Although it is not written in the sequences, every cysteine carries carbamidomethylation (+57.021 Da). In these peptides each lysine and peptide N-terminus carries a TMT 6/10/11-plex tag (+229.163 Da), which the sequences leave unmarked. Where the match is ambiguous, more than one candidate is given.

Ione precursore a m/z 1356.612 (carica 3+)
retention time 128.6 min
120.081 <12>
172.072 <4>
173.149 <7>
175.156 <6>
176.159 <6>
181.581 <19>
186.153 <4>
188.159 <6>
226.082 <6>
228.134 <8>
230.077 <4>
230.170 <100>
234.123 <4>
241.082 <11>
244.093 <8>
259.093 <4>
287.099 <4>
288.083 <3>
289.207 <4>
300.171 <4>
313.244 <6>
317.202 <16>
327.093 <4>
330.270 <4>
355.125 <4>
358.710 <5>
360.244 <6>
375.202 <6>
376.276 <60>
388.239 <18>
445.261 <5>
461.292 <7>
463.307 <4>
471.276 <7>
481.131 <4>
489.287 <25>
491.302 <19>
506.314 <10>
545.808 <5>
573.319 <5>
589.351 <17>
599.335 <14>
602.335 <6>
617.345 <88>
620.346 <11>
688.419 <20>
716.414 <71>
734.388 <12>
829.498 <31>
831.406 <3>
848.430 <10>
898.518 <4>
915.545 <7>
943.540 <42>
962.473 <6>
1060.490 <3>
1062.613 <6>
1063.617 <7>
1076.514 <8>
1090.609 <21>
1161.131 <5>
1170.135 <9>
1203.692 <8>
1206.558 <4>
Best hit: SATQVLNFLVNGDDGGDGNEEEENEENNNNEDK
P(correct): 99%
Competing matches: none found
Molecular formula: C159[13C]8H257N45[15N]2O71; Matched intensity: 84%; Organism: Plasmodium falciparum; Observed mass: 4066.814 Da
Annotation:
230.17 → intact tag
617.35 → b4
716.41 → b5
376.28 → y1
943.54 → b7
829.50 → b6
489.29 → b3
1090.61 → b8
688.42 → a5
491.30 → y2
388.24 → b2
589.35 → a4
317.20 → b1
599.34 → b4-18
734.39 → y4
120.08 → immonium F
620.35 → y3
241.08 → internal EE-18
848.43 → y5
228.13 → internal QV
244.09 → internal NE
1076.51 → y7
1203.69 → b9
461.29 → a3
915.55 → a7
1063.62 → a8 isotope
471.28 → b3-18
360.24 → a2
602.34 → y3-18
1062.61 → a8
962.47 → y6
375.20 → internal LNF
226.08 → internal NE-18
289.21 → a1
287.10 → internal NGD
259.09 → internal EE
172.07 → internal NG
230.08 → internal DGG
831.41 → y5-17
288.08 → internal GDD

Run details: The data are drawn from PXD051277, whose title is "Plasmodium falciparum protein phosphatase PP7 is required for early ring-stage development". Biological source: Plasmodium falciparum 3D7. Peptides were generated by digestion with trypsin. Measured on Orbitrap Eclipse (HCD).